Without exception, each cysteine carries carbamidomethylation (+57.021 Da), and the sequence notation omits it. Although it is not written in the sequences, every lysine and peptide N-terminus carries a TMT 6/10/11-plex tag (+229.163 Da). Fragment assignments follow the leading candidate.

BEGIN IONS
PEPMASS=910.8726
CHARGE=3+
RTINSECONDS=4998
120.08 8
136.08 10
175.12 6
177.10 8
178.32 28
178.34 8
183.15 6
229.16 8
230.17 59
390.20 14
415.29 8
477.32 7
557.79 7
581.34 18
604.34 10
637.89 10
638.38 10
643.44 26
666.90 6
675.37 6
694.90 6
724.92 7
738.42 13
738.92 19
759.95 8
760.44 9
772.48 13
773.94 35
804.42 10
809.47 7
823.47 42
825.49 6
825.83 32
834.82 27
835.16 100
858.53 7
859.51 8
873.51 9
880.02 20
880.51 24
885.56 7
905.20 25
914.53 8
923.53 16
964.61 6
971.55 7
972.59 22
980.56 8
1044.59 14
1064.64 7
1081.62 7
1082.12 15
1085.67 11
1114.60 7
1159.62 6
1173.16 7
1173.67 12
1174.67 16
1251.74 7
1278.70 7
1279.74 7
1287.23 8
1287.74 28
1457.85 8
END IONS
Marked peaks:
229.16 → y2 +PL
643.44 → y4 +GK
772.48 → y5 +E
885.56 → y6 +L
972.59 → y7 +S
1085.67 → y8 +I
390.20 → b1 +C
604.34 → b3 +TL
675.37 → b4 +A
804.42 → b5 +E
581.34 → b6^2 +K
637.89 → b7^2 +L
694.90 → b9^2 +GG
738.42 → b10^2 +S
773.94 → b11^2 +A
823.47 → b12^2 +V
880.02 → b13^2 +I
923.53 → b14^2 +S
1044.59 → b16^2 +LE
1251.74 → b18^2 +GK
914.53 → b14-H2O^2
971.55 → b15-NH3^2
905.20 → prec-NH3^3
230.17 → intact tag
738.92 → b10^2 iso1
880.51 → b13^2 iso1
Peptide: CTLAEKLGGSAVISLEGKPL (99%)
PTMs: only the fixed ones
Chemical formula: C113[13C]12H215N26[15N]3O35S
Matched intensity: 49%
Cleavages seen: 15 of 19
From protein: Cofilin-1 (CFL1, P23528)
Residues: 147-166
Protein's organism: Homo sapiens
Precursor neutral mass: 2729.596 Da
Stretches of unproven order: T2-L3, G17-K18, P19-L20

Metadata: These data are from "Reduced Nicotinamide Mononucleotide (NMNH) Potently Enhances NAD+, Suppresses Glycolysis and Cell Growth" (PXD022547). Sample species: Homo sapiens. The sample: material: cultured cells. Proteolysis: trypsin. Fragment spectra were generated by HCD and measured on Orbitrap Fusion Lumos.